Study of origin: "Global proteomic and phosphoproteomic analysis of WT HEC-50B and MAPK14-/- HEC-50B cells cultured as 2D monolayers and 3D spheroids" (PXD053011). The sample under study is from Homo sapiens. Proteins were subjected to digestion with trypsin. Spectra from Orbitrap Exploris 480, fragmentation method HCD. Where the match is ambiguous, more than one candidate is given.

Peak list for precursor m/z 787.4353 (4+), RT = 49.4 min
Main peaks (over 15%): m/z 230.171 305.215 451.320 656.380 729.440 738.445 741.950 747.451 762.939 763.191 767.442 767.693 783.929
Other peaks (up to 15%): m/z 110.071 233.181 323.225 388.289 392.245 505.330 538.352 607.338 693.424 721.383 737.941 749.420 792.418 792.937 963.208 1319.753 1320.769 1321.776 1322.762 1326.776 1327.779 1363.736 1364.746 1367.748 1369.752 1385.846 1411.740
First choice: (+304.21)-GSSANASK(+304.21)WS(+79.97)PPQNYK(+304.21)K(+304.21)
ID confidence: almost certain, 98%
Modifications: a TMTpro tag on the N-terminus, a TMTpro tag on K8, phosphorylation on S10, a TMTpro tag on K16 and a TMTpro tag on K17 | Chemical formula: C113[13C]28H225N28[15N]8O41P | Theoretical neutral mass: 3145.7068 Da | Precursor error: +1.7 ppm | Intensity explained: 43% | Bond coverage: 8 of 16 | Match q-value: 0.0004 | Source protein: Abscission/NoCut checkpoint regulator (ZFYVE19, Q96K21) | Protein positions: 135-151 | Organism: Homo sapiens | Precursor neutral mass: 3145.712 Da | Stretches of unproven order: G1-A4, S7-K8, P12-K16
Annotated peaks: 305.215 cleaved tag; 451.320 y1+; 607.338 b4+; 656.380 b8++; 693.424 y6++; 721.383 b5+; 741.950 y7++; 749.420 b9++; 762.939 parent-H3PO4++++; 763.191 parent-H3PO4++++ 13C; 783.929 b10-H3PO4++; 792.418 b6+; 1385.846 y6+